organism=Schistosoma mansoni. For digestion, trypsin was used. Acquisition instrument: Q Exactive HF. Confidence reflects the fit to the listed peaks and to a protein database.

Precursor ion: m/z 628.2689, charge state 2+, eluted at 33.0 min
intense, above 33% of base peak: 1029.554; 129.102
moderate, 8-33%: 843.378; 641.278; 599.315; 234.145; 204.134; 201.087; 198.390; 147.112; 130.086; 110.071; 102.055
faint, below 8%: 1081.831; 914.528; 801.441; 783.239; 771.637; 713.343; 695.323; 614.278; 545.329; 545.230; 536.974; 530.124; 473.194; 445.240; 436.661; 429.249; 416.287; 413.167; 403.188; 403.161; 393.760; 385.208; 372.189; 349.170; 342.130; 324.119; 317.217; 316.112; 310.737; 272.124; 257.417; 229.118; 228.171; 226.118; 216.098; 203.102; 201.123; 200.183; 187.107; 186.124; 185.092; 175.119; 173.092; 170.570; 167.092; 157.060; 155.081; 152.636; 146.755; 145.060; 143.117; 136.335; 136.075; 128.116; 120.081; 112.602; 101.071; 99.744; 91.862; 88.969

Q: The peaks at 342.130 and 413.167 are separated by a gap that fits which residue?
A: Difference 71.037, in line with alanine (A) (residue mass 71.037).

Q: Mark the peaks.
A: 147.112 y1 +K | 234.145 y2 +S | 349.170 y3 +D | 641.278 y5 +YE | 843.378 y7 +TT | 342.130 b3 +(-17.03)-QTE | 413.167 b4 +A | 129.102 y1-18 | 130.086 y1-17 | 324.119 b3-18 | 185.092 a2 | 101.071 imm(Q) | 102.055 imm(E) | 136.075 imm(Y)

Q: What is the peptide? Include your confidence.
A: (-17.03)-QTEATTYEDSK [99%]
Probable co-eluting peptide: VKDLQQEVIGK (2+), giving 204.134 y2 | 228.171 b2 | 317.217 y3 | 416.287 y4 | 545.329 y5 | 914.528 y8 | 1029.554 y9